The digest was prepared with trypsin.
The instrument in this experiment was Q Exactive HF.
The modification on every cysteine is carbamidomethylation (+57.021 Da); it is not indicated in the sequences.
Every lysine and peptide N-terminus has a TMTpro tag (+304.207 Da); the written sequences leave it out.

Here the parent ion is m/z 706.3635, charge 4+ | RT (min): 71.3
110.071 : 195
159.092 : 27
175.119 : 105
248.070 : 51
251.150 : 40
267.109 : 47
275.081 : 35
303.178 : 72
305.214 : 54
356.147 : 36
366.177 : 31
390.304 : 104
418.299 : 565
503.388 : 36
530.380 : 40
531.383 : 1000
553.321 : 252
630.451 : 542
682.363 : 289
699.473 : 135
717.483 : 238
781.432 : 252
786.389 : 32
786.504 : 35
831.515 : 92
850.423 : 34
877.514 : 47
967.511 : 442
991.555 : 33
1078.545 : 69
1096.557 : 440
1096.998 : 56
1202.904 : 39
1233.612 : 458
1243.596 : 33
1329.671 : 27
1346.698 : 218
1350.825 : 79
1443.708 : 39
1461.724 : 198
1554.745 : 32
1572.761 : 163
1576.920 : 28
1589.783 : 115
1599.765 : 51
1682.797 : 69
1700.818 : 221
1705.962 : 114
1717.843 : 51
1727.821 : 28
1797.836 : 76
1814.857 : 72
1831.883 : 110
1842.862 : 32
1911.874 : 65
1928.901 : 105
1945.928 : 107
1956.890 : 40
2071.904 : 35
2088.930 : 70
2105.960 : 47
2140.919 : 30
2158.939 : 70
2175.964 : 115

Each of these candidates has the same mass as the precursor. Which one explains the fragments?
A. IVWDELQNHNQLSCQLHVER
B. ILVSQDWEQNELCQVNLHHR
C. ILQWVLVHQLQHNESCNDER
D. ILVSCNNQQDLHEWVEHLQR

Option D. Looking at matched b and y ions, we get 3 for A, 7 for B, 3 for C and 22 for D.

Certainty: 99%
Labelled peaks:
- 110.071: H immonium
- 159.092: W immonium
- 175.119: y1
- 248.070: int. SC
- 251.150: int. LH
- 267.109: int. HE
- 275.081: int. CN
- 303.178: y2
- 305.214: cleaved tag
- 366.177: int. DLH
- 390.304: a1
- 418.299: b1
- 503.388: a2
- 531.383: b2
- 553.321: y4
- 630.451: b3
- 682.363: y5
- 699.473: b4-H2O
- 717.483: b4
- 781.432: y6
- 786.389: y12-H2O++
- 850.423: y13-H2O++
- 877.514: b5
- 967.511: y7
- 991.555: b6
- 1078.545: y8-H2O
- 1096.557: y8
- 1096.998: y17++
- 1233.612: y9
- 1329.671: y10-NH3
- 1346.698: y10
- 1443.708: y11-H2O
- 1461.724: y11
- 1572.761: y12-NH3
- 1589.783: y12
- 1700.818: y13-NH3
- 1717.843: y13
- 1814.857: y14-NH3
- 1831.883: y14
- 1928.901: y15-NH3
- 1945.928: y15
- 2088.930: y16-NH3
- 2105.960: y16
- 2175.964: y17-NH3